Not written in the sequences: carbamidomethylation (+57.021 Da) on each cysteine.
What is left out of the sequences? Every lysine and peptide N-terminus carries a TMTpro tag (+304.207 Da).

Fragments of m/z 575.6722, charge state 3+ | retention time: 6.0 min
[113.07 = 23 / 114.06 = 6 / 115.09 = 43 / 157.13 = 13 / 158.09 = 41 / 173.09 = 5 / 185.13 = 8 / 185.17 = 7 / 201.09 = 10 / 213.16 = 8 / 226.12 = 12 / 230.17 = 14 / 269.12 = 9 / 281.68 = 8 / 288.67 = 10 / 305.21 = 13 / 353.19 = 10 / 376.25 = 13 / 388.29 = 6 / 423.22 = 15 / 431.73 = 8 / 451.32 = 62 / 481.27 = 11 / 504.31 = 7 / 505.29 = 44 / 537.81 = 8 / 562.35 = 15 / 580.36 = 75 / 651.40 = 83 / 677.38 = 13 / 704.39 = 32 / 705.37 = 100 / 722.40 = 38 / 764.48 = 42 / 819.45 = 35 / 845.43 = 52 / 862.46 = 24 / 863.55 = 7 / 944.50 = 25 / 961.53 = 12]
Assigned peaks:
y1+: 451.32
y2+: 580.36
y3+: 651.40
y4+: 764.48
y5+: 863.55
b5+: 862.46
b6+: 961.53
y2-H2O+: 562.35
y2-H2O++: 281.68
b5-NH3+: 845.43
b6-NH3+: 944.50
int. LA-CO: 157.13
int. AE-CO: 173.09
int. LA: 185.13
int. VL-CO: 185.17
int. AE: 201.09
int. VL: 213.16
whole tag: 305.21
Leading candidate: TNENVVLAEK
Confidence: 99%
Modified residues: only the fixed ones | Formula: C63[13C]14H131N15[15N]4O24 | Monoisotopic mass: 1723.9965 Da | Error: -1.0 ppm | Bond coverage: 5 of 9 | Order not shown by the fragments: T1-V5

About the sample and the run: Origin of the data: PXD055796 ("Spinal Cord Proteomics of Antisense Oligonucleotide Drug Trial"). Taxon: Homo sapiens. Experimental condition: run type: fraction series; material: spinal cord tissue; extract: high-pH reversed-phase peptide fraction; fraction: 55. The enzyme used for digestion was trypsin. Acquisition: HCD on Orbitrap Astral.